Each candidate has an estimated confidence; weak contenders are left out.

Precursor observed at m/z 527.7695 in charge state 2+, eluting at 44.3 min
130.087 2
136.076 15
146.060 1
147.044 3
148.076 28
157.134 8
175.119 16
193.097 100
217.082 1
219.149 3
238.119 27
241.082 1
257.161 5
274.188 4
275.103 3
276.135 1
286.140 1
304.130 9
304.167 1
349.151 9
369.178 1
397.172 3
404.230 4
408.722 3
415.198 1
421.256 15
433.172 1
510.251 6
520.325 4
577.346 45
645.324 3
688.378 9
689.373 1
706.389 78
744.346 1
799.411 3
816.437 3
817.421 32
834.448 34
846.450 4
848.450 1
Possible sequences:
1. (cam)-YQEGVFVR: 85%
2. another sequence or form: 15%
Calculated monoisotopic mass: 1053.5243 Da; Mass error: +0.1 ppm; Share of listed intensity explained: 77%; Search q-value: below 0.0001; Source protein: Titin (Ttn, A2ASS6); Measured neutral mass: 1053.524 Da; Stretches of unproven order: none
Interpreted peaks: immonium Y (136.08), y1 (175.12), a1 (193.10), y2-NH3 (257.16), y2 (274.19), int EGV (286.14), int GVF (304.17), b2 (349.15), y3-NH3 (404.23), y7-H2O^2+ (408.72), y3 (421.26), y4 (520.33), y5 (577.35), y6-H2O (688.38), y6 (706.39), y7-H2O (816.44), y7-NH3 (817.42), y7 (834.45)

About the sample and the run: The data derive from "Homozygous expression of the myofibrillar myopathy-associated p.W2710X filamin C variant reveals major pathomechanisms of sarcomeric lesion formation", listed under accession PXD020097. Sample: Mus musculus. Laser microdissection of type I and II soleus fiber sarcoplasm; formic acid lysis, reduction/alkylation, tryptic digestion; ~200 ng peptides on UltiMate 3000 nano LC coupled to Q Exactive, label-free DDA; Mascot search, spectral counting. Recorded for this sample: material: soleus muscle fiber sarcoplasm, laser-microdissected; extract: tryptic digest. Proteins were subjected to digestion with trypsin. The instrument was Q Exactive.